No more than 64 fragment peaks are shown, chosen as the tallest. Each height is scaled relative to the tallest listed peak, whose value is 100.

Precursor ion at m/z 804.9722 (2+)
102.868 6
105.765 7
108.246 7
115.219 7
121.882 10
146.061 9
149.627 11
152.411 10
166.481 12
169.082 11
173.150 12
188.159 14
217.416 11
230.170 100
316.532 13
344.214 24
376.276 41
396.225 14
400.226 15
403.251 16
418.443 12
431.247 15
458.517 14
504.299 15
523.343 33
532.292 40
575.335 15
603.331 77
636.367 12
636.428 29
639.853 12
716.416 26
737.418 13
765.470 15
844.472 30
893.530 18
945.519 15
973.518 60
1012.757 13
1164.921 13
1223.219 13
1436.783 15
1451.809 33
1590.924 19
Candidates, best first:
#1 [+229.1629]-NSTAIQELFK[+229.1629]	0.99
Mods: a TMT 6/10/11-plex tag on the N-terminus and a TMT 6/10/11-plex tag on K10 | Calculated mass: 1607.9289 Da | Mass error: +0.6 ppm | Intensity explained: 63% | Backbone bonds with an ion: 9 of 9 | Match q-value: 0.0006 | Specificity: one end was not made by the enzyme | Order taken from the database: none
Assigned peaks: 230.170 whole tag, 344.214 b1, 376.276 y1, 403.251 a2, 431.247 b2, 504.299 a3, 523.343 y2, 532.292 b3, 575.335 a4, 603.331 b4, 636.428 y3, 716.416 b5, 765.470 y4, 844.472 b6, 893.530 y5, 945.519 a7, 973.518 b7

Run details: The sample derives from Canis lupus familiaris. Recorded for this sample: strain: MDCK-II. The peptides come from proteins digested with trypsin. MS instrument: Orbitrap Fusion Lumos.